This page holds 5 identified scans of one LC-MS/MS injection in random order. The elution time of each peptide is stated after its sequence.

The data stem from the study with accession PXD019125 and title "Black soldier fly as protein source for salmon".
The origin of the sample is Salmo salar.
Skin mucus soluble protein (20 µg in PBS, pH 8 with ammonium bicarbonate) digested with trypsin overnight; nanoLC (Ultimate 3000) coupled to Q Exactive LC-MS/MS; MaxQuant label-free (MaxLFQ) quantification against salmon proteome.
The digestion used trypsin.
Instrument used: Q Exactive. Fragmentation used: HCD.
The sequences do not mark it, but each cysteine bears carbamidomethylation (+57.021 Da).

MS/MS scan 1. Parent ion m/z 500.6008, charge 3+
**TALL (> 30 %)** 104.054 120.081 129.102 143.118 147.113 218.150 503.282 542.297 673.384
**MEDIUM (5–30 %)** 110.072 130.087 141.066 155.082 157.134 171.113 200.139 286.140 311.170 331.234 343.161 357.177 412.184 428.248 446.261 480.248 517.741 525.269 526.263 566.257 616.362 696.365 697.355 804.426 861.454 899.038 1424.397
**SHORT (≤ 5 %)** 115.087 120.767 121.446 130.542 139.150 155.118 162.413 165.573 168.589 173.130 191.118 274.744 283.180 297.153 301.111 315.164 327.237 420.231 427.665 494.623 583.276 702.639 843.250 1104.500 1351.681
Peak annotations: immonium M (104.054); y1-H2O (129.102); y1-NH3 (130.087); internal GI-CO (143.118); y1 (147.113); internal PG (155.082); internal GI (171.113); y2-H2O (200.139); y2 (218.150); internal IGD (286.140); b6-H2O 2+ (311.170); internal KAD (315.164); y3 (331.234); internal GIGD (343.161); internal GDIA (357.177); b4 (428.248); y4 (446.261); y5 (503.282); b5-NH3 (525.269); b5 (542.297); y6 (616.362); y7 (673.384); b7 (696.365); y8 (804.426); y9 (861.454)
Assignment: IKADNPGMGIGDIAK (99%)
RT (min): 27.5

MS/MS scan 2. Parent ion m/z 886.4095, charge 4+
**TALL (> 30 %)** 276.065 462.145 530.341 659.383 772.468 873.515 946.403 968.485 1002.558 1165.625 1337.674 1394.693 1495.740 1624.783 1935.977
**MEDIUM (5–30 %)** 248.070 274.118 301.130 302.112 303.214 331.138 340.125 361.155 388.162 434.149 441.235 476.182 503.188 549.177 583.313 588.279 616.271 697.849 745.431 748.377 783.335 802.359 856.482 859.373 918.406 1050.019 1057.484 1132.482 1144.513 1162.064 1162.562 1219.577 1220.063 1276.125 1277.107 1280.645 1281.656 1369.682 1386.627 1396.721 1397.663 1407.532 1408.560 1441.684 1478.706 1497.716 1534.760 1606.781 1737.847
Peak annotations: internal CD-CO (248.070); internal WS (274.118); internal CD (276.065); internal HY (301.130); internal DW (302.112); y2 (303.214); internal WSG (331.138); internal DSH (340.125); b3 (361.155); internal SHY (388.162); internal PTIE (441.235); internal CDW (462.145); b4 (476.182); internal DSHY (503.188); y4 (530.341); internal CDWS (549.177); y9 2+ (583.313); y5 (659.383); y12 2+ (697.849); y13 2+ (748.377); y6 (772.468); y7-NH3 (856.482); y7 (873.515); y17 2+ (968.485); y8 (1002.558); y18 2+ (1050.019); y20 2+ (1162.064); y20 2+ 13C (1162.562); y9 (1165.625); y21 2+ (1219.577); y22 2+ (1276.125); y10 (1280.645); y10 13C (1281.656); y11 (1337.674); y12 (1394.693); y24 2+ (1397.663); y13-NH3 (1478.706); y13 (1495.740); y14-H2O (1606.781); y14 (1624.783); y17 (1935.977)
Assignment: TVCDWSGWIDSHYPTIETGGDYETIENIRK (99%)
RT (min): 49.9

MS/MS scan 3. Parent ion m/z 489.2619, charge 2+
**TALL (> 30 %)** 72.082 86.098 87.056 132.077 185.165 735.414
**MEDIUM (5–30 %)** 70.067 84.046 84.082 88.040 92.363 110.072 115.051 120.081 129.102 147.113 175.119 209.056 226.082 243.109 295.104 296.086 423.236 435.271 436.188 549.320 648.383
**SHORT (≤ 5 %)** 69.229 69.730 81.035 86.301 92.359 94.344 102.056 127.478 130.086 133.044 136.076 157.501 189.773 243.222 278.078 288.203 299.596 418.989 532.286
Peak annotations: immonium V (72.082); immonium Q-NH3 (84.046); immonium L/I (86.098); a1 (87.056); immonium F (120.081); y1 (175.119); b2-NH3 (226.082); b2 (243.109); y2 (288.203); y7-H2O 2+ (423.236); y3 (435.271); y4-NH3 (532.286); y5 (648.383); y6 (735.414)
Assignment: NQSVNFLR (99%)
RT (min): 26.7

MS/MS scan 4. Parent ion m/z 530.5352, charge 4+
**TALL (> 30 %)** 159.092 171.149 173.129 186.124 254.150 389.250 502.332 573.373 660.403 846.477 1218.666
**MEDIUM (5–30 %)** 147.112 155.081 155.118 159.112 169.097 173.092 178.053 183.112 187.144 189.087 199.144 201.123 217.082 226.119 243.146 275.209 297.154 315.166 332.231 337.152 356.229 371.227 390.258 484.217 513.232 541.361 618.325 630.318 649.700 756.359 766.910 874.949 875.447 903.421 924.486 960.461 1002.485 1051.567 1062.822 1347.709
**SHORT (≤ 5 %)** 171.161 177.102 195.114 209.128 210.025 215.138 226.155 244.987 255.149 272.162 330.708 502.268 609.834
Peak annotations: y1 (147.112); b2-H2O (155.081); immonium W (159.092); internal PA (169.097); internal VV-CO (171.149); b2 (173.092); internal TV-CO (173.129); internal TV-H2O (183.112); internal GK (186.124); internal SE-CO (189.087); internal VV (199.144); internal TV (201.123); internal SE (217.082); internal PAG (226.119); internal GGK (243.146); b3-H2O (254.150); b3 (272.162); y2 (275.209); internal EGK-H2O (297.154); internal EGK (315.166); y7 2+ (330.708); y3 (332.231); internal LGGK (356.229); b4 (371.227); y4 (389.250); y5 (502.332); y6 (573.373); y12 2+ (609.834); y7 (660.403); y15 2+ (766.910); y8 (846.477); y17 2+ (874.949); y17 2+ 13C (875.447); y18 2+ (924.486); y12 (1218.666); y13 (1347.709)
Assignment: ATVVSEGKEPAGFWSALGGKK (99%)
RT (min): 33.2

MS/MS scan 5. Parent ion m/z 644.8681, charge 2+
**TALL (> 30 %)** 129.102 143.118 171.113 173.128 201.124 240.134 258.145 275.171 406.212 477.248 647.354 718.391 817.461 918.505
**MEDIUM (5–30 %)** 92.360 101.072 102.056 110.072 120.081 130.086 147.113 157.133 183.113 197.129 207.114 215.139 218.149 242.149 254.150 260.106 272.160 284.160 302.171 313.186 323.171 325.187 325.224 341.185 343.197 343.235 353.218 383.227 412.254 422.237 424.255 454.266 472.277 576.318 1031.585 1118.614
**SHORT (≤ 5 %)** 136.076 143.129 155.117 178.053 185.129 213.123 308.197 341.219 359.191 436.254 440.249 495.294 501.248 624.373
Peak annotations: y1-H2O (129.102); y1-NH3 (130.086); a2 (143.118); y1 (147.113); b2 (171.113); internal IT-H2O (197.129); y2-NH3 (201.124); internal IT (215.139); y2 (218.149); b3-H2O (240.134); internal VAA (242.149); internal TVA-H2O (254.150); b3 (258.145); internal AMG (260.106); internal TVA (272.160); y3 (275.171); internal SIT-H2O (284.160); internal SIT (302.171); internal AAVA (313.186); internal VAAV (341.219); internal TVAA (343.197); b4-H2O (353.218); y4 (406.212); b5-H2O (454.266); b5 (472.277); y5 (477.248); y6 (576.318); b7-H2O (624.373); y7 (647.354); y8 (718.391); y9 (817.461); y10 (918.505); y11 (1031.585); y12 (1118.614)
Assignment: GISITVAAVAMGAK (99%)
RT (min): 43.3